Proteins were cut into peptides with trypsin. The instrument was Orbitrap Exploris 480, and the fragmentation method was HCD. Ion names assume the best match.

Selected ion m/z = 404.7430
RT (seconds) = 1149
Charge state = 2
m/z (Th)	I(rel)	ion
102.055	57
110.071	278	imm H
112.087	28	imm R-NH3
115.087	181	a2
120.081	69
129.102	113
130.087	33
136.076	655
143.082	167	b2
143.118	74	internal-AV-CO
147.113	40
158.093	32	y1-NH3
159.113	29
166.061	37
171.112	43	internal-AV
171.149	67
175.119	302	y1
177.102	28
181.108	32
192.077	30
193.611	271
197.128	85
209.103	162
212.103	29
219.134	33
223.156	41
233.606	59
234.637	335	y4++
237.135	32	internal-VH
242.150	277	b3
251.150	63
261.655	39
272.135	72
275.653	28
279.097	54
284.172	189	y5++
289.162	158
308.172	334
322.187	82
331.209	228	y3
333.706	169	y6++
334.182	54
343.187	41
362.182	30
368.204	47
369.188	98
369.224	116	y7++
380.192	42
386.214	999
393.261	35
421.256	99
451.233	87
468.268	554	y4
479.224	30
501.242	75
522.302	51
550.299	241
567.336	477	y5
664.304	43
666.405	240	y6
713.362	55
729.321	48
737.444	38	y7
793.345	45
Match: AAVVHGVR
How sure: high, 99%
Modifications: none
Theoretical neutral mass: 807.4715 Da
Mass error: -0.1 ppm
Share of listed intensity explained: 44%
Bonds covered: 6 of 7
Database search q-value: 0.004
Source protein: Purine nucleoside phosphorylase (C0Q91_21210, D6B343)